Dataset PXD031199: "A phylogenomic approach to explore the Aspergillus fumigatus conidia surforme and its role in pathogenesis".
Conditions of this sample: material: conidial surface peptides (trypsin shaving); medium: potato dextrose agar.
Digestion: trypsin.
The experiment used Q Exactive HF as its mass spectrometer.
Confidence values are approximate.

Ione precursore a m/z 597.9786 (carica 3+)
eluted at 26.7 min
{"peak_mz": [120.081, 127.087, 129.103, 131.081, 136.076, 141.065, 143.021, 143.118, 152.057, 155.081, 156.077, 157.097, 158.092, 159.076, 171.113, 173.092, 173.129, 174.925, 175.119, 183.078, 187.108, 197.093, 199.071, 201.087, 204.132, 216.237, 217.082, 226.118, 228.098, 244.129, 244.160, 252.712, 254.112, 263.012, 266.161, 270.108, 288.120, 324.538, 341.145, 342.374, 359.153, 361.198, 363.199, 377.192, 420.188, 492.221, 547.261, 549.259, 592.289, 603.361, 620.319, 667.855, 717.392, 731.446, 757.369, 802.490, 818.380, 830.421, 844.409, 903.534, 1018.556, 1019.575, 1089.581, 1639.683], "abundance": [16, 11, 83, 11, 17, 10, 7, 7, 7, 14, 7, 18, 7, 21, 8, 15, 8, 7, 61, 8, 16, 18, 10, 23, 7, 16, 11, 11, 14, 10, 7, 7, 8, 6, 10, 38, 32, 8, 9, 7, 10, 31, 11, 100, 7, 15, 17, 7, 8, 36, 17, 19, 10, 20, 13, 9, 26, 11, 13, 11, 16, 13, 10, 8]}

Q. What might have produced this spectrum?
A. ASEAVSSAADTAKGAATKR
Estimated confidence: 99%

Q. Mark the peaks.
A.
* 131.08 = a(2)
* 141.07 = b(2)-H2O
* 158.09 = y(1)-NH3
* 159.08 = b(2)
* 175.12 = y(1)
* 226.12 = internal AAT-H2O
* 244.13 = internal AAT
* 270.11 = b(3)-H2O
* 288.12 = b(3)
* 341.15 = b(4)-H2O
* 359.15 = b(4)
* 603.36 = y(6)
* 667.86 = y(14)^2
* 717.39 = y(15)^2
* 731.45 = y(7)
* 802.49 = y(8)
* 903.53 = y(9)
* 1018.56 = y(10)
* 1089.58 = y(11)

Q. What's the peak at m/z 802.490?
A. You are looking at y(8) at m/z 802.490, which corresponds to the last 8 residues (AKGAATKR), charge 1+.

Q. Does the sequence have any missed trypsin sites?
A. 2 left uncut: after K13 and K18.